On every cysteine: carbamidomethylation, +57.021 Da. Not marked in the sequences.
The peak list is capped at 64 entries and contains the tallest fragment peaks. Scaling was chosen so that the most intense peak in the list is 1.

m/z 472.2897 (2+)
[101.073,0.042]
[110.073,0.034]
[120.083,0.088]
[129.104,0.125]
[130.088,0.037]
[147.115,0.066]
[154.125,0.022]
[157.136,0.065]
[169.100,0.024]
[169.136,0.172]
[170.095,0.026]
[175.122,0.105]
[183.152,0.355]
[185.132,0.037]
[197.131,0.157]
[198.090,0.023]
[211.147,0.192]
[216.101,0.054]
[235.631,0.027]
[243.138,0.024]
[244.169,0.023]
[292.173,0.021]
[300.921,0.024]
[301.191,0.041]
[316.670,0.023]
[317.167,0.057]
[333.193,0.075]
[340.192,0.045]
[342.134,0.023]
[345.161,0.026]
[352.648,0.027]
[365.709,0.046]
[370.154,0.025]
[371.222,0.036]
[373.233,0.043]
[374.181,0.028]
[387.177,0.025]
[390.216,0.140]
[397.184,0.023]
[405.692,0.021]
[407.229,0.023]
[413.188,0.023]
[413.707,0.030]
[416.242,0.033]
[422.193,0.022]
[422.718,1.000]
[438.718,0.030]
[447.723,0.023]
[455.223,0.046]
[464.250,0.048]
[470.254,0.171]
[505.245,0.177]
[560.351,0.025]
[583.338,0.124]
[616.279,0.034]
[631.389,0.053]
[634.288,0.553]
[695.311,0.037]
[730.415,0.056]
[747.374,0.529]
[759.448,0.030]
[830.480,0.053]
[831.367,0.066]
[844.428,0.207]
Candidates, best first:
1. LAQAVNTVK | probable
Formula: C41H74N12O13; Matched intensity: 10%; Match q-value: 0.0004; Protein: Shikimate dehydrogenase (NADP(+)) (aroE, A0A1D2LAQ0); Protein positions: 82-90; Species: Brochothrix thermosphacta; Order not shown by the fragments: V5-V8
Fragment matches:
ion	m/z
y1	147.115
y5	560.351
y6	631.389
y7	759.448
y8	830.480
b2	185.132
y1-H2O	129.104
y1-NH3	130.088
y7-H2O^2	371.222
y8-NH3^2	407.229
a2	157.136
Imm-Q	101.073
Probable co-eluting peptide: VPLEDTNR/2 at m/z 472.25, with y1 175.122, b2 197.131, y3 390.216, y4 505.245, y5 634.288, y6 747.374, y7 844.428

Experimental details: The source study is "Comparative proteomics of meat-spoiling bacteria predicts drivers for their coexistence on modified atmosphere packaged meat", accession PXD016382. Sample conditions: material: bacterial cells; medium: meat simulation medium; time: exponential growth phase. Proteolysis was carried out with trypsin. Mass spectrometer Q Exactive HF-X, fragmentation HCD.